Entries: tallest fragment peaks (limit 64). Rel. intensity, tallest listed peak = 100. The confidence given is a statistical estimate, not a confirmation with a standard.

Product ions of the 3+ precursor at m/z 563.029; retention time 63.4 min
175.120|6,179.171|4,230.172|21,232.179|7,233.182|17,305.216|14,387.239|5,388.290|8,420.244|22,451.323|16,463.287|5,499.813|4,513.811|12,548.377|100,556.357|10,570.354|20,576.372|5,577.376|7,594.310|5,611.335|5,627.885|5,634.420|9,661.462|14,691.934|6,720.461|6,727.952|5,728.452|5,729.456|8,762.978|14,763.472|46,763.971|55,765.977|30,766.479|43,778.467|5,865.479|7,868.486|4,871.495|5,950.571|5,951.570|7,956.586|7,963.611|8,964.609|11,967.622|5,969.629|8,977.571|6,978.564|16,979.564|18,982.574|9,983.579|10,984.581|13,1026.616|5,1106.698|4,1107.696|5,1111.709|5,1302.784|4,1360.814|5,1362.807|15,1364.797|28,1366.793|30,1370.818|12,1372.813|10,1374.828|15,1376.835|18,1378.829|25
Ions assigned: y1 +K[TMTpro] at 451.323, y2 +P at 548.377, y3 +L at 661.462, y6^2+ +SSK[TMTpro] at 634.420, b1 +[TMTpro]-D at 420.244, b3 +SS at 594.310, b4 +K[TMTpro] at 1026.616, b4^2+ at 513.811, b5^2+ +L at 570.354, int SSK[TMTpro]L at 720.461, intact tag at 305.216
Putative peptide: [TMTpro]-DSSK[TMTpro]LPK[TMTpro]
Chance of being right: 0.98
Elemental formula: C57[13C]21H134N12[15N]6O21
Calculated mass: 1686.0498 Da
From protein: Cdc42 effector protein 4 (Cdc42ep4, Q9JM96)
Location: 129-135
Observed mass: 1686.065 Da
Order not fixed by the main ion series: none

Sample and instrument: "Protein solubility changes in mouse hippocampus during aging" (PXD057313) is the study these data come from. The sample comes from Mus musculus. Sample details: run type: fraction series; material: hippocampus; fraction: 9. The enzyme used for digestion was trypsin. Acquired on Orbitrap Exploris 480 with HCD.